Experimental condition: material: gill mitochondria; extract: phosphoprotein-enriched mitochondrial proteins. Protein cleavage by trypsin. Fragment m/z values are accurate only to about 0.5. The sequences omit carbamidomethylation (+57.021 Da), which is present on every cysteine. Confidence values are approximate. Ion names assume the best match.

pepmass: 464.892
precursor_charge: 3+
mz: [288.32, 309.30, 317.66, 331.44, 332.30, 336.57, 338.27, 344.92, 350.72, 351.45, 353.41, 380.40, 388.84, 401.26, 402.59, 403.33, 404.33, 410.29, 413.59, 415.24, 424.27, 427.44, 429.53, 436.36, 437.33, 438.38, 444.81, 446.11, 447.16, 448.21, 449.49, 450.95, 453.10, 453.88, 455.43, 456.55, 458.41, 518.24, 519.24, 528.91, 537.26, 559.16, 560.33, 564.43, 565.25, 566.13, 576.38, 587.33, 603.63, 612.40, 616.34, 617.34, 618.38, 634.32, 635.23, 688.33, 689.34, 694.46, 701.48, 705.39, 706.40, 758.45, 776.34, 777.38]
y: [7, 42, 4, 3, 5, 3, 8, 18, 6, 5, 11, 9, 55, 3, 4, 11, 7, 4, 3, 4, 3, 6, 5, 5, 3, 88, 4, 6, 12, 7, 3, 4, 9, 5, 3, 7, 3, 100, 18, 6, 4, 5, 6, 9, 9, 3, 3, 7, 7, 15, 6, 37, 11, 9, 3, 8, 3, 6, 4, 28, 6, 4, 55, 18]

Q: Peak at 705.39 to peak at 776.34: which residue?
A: The step is 70.95; alanine (A) has residue mass 71.04 and matches it.

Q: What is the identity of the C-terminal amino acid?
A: It is arginine (R).

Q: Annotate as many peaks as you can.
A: 288.32 y2, 403.33 y3, 518.24 y4, 617.34 y5, 309.30 y5^2+, 688.33 y6, 344.92 y6^2+, 380.40 y7^2+, 634.32 b5, 705.39 b6, 353.41 b6^2+, 776.34 b7, 388.84 b7^2+, 438.38 b8^2+, 519.24 y4 isotope, 618.38 y5 isotope, 635.23 b5 isotope, 689.34 y6 isotope, 706.40 b6 isotope, 777.38 b7 isotope

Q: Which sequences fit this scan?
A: IEDFEAAVDDIR (very high, 99%)

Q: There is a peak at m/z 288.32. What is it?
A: The ion y2 gives the peak at m/z 288.32; it corresponds to the last 2 residues (IR), charge 1+.